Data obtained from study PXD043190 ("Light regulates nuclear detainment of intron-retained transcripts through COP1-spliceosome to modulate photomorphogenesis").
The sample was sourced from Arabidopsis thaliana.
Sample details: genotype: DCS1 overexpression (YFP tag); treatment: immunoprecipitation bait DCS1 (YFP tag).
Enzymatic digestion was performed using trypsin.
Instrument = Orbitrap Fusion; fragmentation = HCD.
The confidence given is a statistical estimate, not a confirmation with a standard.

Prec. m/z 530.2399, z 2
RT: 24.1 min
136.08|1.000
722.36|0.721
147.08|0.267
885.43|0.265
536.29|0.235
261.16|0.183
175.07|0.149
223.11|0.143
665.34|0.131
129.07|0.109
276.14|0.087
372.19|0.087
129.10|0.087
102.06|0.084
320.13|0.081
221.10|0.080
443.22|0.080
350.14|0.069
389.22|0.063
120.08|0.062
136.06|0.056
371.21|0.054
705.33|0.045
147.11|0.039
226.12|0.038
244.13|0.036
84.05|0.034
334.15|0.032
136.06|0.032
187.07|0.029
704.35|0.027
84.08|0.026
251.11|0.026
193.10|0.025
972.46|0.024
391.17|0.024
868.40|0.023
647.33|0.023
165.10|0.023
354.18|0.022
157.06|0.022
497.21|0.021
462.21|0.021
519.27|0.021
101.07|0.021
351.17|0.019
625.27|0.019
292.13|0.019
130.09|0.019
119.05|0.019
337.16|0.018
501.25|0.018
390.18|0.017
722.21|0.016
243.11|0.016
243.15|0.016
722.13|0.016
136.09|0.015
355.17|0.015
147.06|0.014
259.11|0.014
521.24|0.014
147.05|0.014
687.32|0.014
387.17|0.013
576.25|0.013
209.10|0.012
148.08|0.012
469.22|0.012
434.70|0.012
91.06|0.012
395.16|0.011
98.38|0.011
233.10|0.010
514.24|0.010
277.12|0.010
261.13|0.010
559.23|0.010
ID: SSYGEFQNK
Posterior probability: 99%
PTMs: none
Chemical formula: C46H66N12O17
Theoretical neutral mass: 1058.4669 Da
Precursor mass error: -1.5 ppm
Bond coverage: 8 of 8
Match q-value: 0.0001
Termini: one end was not made by the enzyme
Order not shown by the fragments: none
Marked peaks:
  84.05 imm(E-H2O)
  84.08 imm(K-NH3)
  101.07 imm(Q)
  102.06 imm(E)
  120.08 imm(F)
  129.10 y1-H2O
  130.09 y1-NH3
  136.08 imm(Y)
  147.08 a2
  147.11 y1
  157.06 b2-H2O
  175.07 b2
  187.07 int(GE)
  193.10 int(YG-CO)
  221.10 int(YG)
  223.11 int(SY-CO)
  233.10 int(SY-H2O)
  243.11 int(QN)
  243.15 y2-H2O
  244.13 y2-NH3
  251.11 int(SY)
  259.11 int(EF-H2O)
  261.16 y2
  276.14 int(FQ)
  277.12 int(EF)
  320.13 b3-H2O
  334.15 int(GEF)
  350.14 int(YGE)
  371.21 y3-H2O
  372.19 y3-NH3
  389.22 y3
  390.18 int(FQN)
  395.16 b4
  434.70 y7-NH3^2+
  443.22 y7^2+
  462.21 int(GEFQ)
  497.21 int(YGEF)
  519.27 y4-NH3
  521.24 prec-H2O^2+
  536.29 y4
  647.33 y5-H2O
  665.34 y5
  704.35 y6-H2O
  705.33 y6-NH3
  722.36 y6
  868.40 y7-NH3
  885.43 y7
  972.46 y8